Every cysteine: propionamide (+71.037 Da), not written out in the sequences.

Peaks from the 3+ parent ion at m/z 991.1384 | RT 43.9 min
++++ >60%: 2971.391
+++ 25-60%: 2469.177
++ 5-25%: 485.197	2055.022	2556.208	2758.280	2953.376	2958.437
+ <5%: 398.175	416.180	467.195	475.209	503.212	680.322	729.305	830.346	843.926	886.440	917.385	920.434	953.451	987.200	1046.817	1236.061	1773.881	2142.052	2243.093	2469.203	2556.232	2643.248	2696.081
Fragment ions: {"parent": 2971.391, "y27": 2758.280, "y20": 2055.022, "b5-H2O": 485.197, "y21": 2142.052, "y24": 2469.203, "b5": 503.212, "y26": 2643.248, "y22": 2243.093, "y25": 2556.232, "y17++": 886.440, "b8": 830.346, "b4": 416.180, "b9": 917.385, "b7": 729.305}
Peptide call: NVDSSPETSPSVSPM[Oxidation]PHSSSIANLQTASK
Confidence: 90%
Modifications: oxidation on M15 | Mass error: +1.9 ppm | Backbone bonds with an ion: 8 of 28 | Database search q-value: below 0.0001 | Taxon: Homo sapiens | Measured neutral mass: 2970.393 Da | Order taken from the database: N1-V2, P6-E7, P10-V12, S13-K29

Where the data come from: Organism: Homo sapiens. Recorded for this sample: material: cerebral cortex; clinical group: chronic traumatic encephalopathy; extract: sarkosyl-insoluble fraction. Digestion: trypsin. Recorded on timsTOF Pro.